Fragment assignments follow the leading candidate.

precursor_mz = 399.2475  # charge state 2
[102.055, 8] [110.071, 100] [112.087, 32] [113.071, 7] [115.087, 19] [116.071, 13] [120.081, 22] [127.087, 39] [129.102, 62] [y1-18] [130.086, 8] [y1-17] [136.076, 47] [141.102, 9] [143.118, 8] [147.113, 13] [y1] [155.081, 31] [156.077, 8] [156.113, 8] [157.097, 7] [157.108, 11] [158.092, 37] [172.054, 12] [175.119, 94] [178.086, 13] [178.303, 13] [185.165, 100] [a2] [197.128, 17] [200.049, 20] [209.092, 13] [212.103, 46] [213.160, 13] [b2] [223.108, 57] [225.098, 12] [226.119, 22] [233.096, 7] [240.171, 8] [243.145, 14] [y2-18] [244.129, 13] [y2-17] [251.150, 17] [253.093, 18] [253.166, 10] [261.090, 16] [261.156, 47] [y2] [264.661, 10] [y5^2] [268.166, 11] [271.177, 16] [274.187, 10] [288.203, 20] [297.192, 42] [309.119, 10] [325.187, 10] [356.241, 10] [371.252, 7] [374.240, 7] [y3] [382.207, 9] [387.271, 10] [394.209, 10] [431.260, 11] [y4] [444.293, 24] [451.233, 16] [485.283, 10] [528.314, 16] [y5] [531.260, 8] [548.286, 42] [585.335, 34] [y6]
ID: LVGPGLNK
Confidence: 99%
Other candidates: none
PTMs: none
Formula: C36H64N10O10
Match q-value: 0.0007
From protein: Ribosomal protein (O3P69_011865, A0AAW0SHS7)
Measured neutral mass: 796.480 Da
Order taken from the database: L1-V2

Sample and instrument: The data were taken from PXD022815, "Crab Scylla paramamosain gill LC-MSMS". Sample organism: Scylla paramamosain. The peptides come from proteins digested with trypsin. Which instrument and fragmentation? Orbitrap Fusion Lumos and HCD.